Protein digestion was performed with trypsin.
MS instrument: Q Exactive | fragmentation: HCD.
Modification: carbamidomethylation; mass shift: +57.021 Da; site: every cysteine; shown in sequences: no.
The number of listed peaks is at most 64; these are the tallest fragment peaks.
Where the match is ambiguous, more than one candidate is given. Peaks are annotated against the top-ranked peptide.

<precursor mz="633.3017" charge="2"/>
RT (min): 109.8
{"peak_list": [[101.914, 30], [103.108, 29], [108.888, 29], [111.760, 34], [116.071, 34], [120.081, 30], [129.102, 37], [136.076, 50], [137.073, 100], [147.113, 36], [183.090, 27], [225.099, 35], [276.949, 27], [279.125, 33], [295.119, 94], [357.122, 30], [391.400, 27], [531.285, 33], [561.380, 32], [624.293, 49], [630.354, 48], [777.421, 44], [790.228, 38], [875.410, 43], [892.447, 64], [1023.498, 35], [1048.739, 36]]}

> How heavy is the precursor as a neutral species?
Neutral mass = 2 × (m/z − 1.00728) = 1264.589 Da.

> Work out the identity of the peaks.
531.285 -> y4 | 630.354 -> y5 +V | 777.421 -> y6 +F | 892.447 -> y7 +D | 225.099 -> b2-H2O | 357.122 -> b3-NH3 | 624.293 -> precursor-H2O++ | 120.081 -> Imm-F

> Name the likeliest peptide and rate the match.
QNMDFVEQVR [high]

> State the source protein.
Rhodanese domain-containing protein (PHYPA_013291, A9TJL4), residues 151 to 160 (shared; other genes: 1).

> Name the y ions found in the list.
y4, y5, y6 and y7.

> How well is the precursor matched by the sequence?
Using the theoretical m/z of 633.3008, one obtains an error of +1.4 ppm.